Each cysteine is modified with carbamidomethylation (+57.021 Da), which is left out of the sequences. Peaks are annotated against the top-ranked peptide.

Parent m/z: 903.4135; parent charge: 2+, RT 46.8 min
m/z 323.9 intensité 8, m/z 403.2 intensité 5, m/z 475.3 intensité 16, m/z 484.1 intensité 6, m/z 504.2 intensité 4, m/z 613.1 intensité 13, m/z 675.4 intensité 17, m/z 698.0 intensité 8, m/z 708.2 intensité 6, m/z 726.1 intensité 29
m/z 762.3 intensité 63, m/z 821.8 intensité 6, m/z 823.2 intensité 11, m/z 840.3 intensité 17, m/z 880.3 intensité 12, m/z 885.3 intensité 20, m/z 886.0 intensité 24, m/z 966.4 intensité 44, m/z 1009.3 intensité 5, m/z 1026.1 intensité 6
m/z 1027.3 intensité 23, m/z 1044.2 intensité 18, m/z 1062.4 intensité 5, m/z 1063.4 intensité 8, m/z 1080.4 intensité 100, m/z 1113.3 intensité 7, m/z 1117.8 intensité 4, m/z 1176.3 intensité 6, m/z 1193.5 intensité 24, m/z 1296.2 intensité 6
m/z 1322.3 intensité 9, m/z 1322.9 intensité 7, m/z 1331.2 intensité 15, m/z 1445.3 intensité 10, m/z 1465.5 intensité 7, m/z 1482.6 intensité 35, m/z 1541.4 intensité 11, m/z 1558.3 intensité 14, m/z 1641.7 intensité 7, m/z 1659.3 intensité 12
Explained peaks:
y4 475.3
y6 +SL 675.4
y7 +S 762.3
y9 +GF 966.4
y10 +N 1080.4
y11 +I 1193.5
y12 +E 1322.3
y13 +C 1482.6
y14++ +C 821.8
b2 +YC 323.9
b3 +C 484.1
b4 +E 613.1
b5 +I 726.1
b6 +N 840.3
b8 +GF 1044.2
b11 +SSL 1331.2
b12 +N 1445.3
b13 +L 1558.3
b14 +T 1659.3
y10-H2O 1062.4
y10-NH3 1063.4
y13-NH3 1465.5
b5-H2O 708.2
b6-NH3 823.2
b7-NH3 880.3
b8-H2O 1026.1
b8-NH3 1027.3
b9-H2O 1113.3
b13-NH3 1541.4
b14-H2O 1641.7
a5 698.0
Best hit: YCCEINGFSSLNLTK (confidence 99%)
Mods: only the fixed ones | Elemental formula: C77H120N20O26S2 | Precursor mass error: +0.0 ppm | Share of listed intensity explained: 87% | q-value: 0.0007 | Source protein: Adenylosuccinate synthetase 1, chloroplastic (PURA1, Q10R17) | Neutral mass: 1804.812 Da | Stretches of unproven order: G7-F8, S10-L11

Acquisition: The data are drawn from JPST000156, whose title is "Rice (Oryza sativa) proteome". In terms of species, the sample is from Oryza sativa. Recorded for this sample: material: undifferentiated cultured cells; extract: tryptic digest; fraction: SCX flow-through. Cleavage enzyme: trypsin. Instrument = LTQ Orbitrap; fragmentation = CID. Fragment masses are of low resolution, good to about 0.5 m/z.